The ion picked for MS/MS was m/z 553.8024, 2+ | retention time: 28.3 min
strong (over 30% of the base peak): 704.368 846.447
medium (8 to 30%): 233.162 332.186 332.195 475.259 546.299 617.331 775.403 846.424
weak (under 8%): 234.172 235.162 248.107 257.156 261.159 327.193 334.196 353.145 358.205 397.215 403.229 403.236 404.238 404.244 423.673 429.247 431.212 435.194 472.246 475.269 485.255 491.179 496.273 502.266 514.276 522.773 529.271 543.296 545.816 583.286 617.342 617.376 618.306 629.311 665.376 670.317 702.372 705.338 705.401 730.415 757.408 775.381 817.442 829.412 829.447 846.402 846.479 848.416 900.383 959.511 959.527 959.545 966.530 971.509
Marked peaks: y4 475.259, y5 546.299, y6 617.342, y7 704.368, y8 775.403, y9 846.447, y10 959.527, b2 261.159, b3 332.195, b4 403.236, y2-NH3 257.156, y5-NH3 529.271, y8-H2O 757.408, y9-NH3 829.412, b5-H2O 472.246, b6-H2O 543.296, a2 233.162
Suggested sequence: FIAASAASNVR, very strong
PTMs: none | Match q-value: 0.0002 | Measured neutral mass: 1105.590 Da | Order not shown by the fragments: S8-R11

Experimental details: Organism(s): Candidatus Lokiarchaeum ossiferum. Experimental condition: material: formaldehyde-crosslinked cell lysate; treatment: anti-Lokiactin antibody pull-down; extract: immunoprecipitation, on-bead digest. Protein cleavage by trypsin. The instrument used was timsTOF HT.